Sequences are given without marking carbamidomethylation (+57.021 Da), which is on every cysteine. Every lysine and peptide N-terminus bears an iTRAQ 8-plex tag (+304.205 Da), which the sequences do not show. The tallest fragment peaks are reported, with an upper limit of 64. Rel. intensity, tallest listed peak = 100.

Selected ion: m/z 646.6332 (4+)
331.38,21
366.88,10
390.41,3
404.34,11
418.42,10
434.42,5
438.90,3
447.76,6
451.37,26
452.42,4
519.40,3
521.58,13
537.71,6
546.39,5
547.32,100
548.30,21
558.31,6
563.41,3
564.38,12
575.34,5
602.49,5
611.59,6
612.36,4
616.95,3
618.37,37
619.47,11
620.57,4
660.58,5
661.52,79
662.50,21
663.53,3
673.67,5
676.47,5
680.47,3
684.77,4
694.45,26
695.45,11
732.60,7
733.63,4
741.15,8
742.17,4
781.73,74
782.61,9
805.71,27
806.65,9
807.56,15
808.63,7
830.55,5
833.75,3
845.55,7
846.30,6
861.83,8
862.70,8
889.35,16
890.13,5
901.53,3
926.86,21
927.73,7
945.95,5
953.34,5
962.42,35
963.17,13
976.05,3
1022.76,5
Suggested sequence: EIFLSQPILLELEAPLK + a sodium ion in place of a proton (+21.982 Da) (site open) 0.90
Peak annotations: {"331.38": "y3^2", "366.88": "y4^2", "404.34": "b4^2", "451.37": "y1", "452.42": "y1 M+1", "519.40": "a2", "546.39": "y2-H2O", "547.32": "b2", "548.30": "b2 M+1", "564.38": "y2", "616.95": "b8^2", "661.52": "y3", "662.50": "y3 M+1", "694.45": "b3", "695.45": "b3 M+1", "732.60": "y4", "781.73": "y11^2", "805.71": "b11^2", "807.56": "b4", "808.63": "b4 M+1", "845.55": "y12^2", "889.35": "y13^2", "926.86": "b13^2", "962.42": "b14^2", "1022.76": "b6"}

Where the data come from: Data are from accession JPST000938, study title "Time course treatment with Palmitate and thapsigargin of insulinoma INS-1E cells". The sample analysed here came from Rattus rattus. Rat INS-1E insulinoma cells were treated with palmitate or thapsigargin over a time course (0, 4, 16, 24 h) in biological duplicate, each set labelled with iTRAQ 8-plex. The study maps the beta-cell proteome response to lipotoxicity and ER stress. Conditions of this sample: material: INS-1E insulinoma cells; strain: INS-1E. Enzyme: trypsin. Instrument used: LTQ Orbitrap Velos. Fragmentation used: CID. Fragment tolerance: 0.5 m/z.